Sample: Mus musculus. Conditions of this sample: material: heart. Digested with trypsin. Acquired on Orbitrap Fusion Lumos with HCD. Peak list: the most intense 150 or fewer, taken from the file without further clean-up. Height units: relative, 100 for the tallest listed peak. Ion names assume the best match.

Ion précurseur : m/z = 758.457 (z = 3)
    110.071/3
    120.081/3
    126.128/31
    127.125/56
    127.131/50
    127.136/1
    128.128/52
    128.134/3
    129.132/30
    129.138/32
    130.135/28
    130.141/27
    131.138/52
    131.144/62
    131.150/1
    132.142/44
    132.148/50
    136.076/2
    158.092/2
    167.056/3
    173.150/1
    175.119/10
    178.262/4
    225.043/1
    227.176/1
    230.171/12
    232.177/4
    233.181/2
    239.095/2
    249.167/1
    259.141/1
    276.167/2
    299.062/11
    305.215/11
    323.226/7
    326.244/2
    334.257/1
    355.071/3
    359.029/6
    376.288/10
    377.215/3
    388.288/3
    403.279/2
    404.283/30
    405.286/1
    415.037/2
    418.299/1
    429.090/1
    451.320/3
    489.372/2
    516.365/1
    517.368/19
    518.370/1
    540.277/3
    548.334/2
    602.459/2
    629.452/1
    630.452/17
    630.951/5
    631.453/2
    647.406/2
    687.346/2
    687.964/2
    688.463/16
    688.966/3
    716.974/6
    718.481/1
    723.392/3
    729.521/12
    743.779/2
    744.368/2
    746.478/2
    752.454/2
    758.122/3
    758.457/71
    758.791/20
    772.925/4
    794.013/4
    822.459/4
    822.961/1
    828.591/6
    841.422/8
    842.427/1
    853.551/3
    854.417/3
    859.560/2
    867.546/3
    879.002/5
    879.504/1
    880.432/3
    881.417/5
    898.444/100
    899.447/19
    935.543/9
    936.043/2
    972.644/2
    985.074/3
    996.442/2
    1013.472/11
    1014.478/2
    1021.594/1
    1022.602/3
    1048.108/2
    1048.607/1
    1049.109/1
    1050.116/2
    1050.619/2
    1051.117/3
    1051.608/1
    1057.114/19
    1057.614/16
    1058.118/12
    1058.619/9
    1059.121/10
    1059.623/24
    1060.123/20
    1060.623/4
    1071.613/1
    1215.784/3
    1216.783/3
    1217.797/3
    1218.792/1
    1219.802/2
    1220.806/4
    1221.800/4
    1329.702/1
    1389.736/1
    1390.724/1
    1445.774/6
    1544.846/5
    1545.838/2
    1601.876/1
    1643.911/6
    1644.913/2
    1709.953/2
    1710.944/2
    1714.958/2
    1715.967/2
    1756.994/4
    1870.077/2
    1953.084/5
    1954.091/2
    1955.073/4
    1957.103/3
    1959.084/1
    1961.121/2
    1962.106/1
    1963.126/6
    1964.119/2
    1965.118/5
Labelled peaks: y_1+ +R at 175.119, y_2+ +T at 276.167, y_3+ +T at 377.215, y_4+ +Y at 540.277, y_5+ +F at 687.346, y_6+ +G at 744.368, y_7+ +P at 841.422, y_8+ +G at 898.444, y_9+ +D at 1013.472, y_10+ +K(tmtpro) at 1445.774, y_10++ at 723.392, y_11+ +V at 1544.846, y_11++ at 772.925, y_12+ +V at 1643.911, y_12++ at 822.459, y_13+ +I at 1756.994, y_13++ at 879.002, y_14+ +I at 1870.077, y_14++ at 935.543, b_1+ +(tmtpro)-V at 404.283, b_2+ +I at 517.368, b_3+ +I at 630.452, b_4+ +V at 729.521, b_5+ +V at 828.591, b_7++ +K(tmtpro)D at 688.463, b_8++ +G at 716.974, b_10++ +PG at 794.013, b_11++ +F at 867.546, y_1-NH3+ at 158.092, y_2-NH3+ at 259.141, y_8-H2O+ at 880.432, y_8-NH3+ at 881.417, y_9-NH3+ at 996.442, a_1+ at 376.288, a_2+ at 489.372, a_3+ at 602.459, precursor-H2O+++ at 752.454, precursor+++ at 758.457, II internal at 227.176, IIV internal at 326.244, K(tmtpro)D internal at 548.334, VK(tmtpro)D internal at 647.406, VVK(tmtpro)D internal at 746.478, immonium F at 120.081, immonium Y at 136.076, tag ion at 305.215, tag reporter at 126.128, tag reporter at 127.125, tag reporter at 127.131, tag reporter at 127.136, tag reporter at 128.128, tag reporter at 128.134, tag reporter at 129.132, tag reporter at 129.138, tag reporter at 130.135, tag reporter at 130.141, tag reporter at 131.138, tag reporter at 131.144, tag reporter at 131.150, tag reporter at 132.142, tag reporter at 132.148, b_1+ isotope at 405.286, b_2+ isotope at 518.370, b_3+ isotope at 631.453, b_7++ isotope at 688.966, precursor+++ isotope at 758.791, y_12++ isotope at 822.961, y_7+ isotope at 842.427, y_13++ isotope at 879.504, y_8+ isotope at 899.447, y_14++ isotope at 936.043, y_9+ isotope at 1014.478, y_11+ isotope at 1545.838, y_12+ isotope at 1644.913
Matches: {"(tmtpro)-VIIVVK(tmtpro)DGPGFYTTR": "99%"}
PTMs: a TMTpro tag on the N-terminus and a TMTpro tag on K6 | Formula: C94[13C]14H175N21[15N]4O27 | Calculated monoisotopic mass: 2272.3440 Da | Cleavages seen: 14 of 14 | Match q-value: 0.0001 | From protein: Trifunctional enzyme subunit alpha, mitochondrial (Hadha, Q8BMS1) | Position in protein: 535-549 | Species: Mus musculus | Precursor neutral mass: 2272.349 Da | Residues whose order the peaks leave open: none